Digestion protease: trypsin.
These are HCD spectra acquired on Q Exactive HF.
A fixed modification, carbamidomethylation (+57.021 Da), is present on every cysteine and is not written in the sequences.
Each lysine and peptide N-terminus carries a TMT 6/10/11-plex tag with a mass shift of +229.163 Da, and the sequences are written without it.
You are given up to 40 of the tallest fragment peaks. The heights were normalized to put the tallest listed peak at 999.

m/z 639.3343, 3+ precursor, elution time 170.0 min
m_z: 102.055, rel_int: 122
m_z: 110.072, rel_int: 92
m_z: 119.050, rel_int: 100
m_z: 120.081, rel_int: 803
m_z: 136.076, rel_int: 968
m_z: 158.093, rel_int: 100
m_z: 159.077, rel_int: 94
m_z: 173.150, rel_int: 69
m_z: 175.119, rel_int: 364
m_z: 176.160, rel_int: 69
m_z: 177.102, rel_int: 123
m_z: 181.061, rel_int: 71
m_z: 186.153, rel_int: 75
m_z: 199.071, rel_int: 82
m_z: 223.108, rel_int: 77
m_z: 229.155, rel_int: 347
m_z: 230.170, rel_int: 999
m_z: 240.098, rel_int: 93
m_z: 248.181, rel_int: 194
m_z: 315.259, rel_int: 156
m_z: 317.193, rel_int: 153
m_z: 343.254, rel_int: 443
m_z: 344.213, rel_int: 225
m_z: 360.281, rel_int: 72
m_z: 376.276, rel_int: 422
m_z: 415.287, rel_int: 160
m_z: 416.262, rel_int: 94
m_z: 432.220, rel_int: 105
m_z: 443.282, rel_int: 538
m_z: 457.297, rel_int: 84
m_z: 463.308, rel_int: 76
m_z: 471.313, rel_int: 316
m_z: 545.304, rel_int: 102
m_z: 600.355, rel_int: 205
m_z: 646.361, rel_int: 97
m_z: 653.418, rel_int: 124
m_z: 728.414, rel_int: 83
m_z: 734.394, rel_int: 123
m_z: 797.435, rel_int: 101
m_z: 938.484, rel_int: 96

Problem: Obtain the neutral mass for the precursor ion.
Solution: Neutral mass: 1914.981 Da; formula: (m/z − 1.00728) × 3.

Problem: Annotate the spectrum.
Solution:
* 175.119 = y1
* 416.262 = y3
* 734.394 = y6
* 938.484 = y8
* 343.254 = b1
* 471.313 = b2
* 600.355 = b3
* 728.414 = b4
* 158.093 = y1-NH3
* 797.435 = b5-H2O
* 315.259 = a1
* 102.055 = imm. E
* 120.081 = imm. F
* 136.076 = imm. Y
* 230.170 = cleaved tag

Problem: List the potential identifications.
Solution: LQEQSYGFGNFIQR
Match confidence: 99%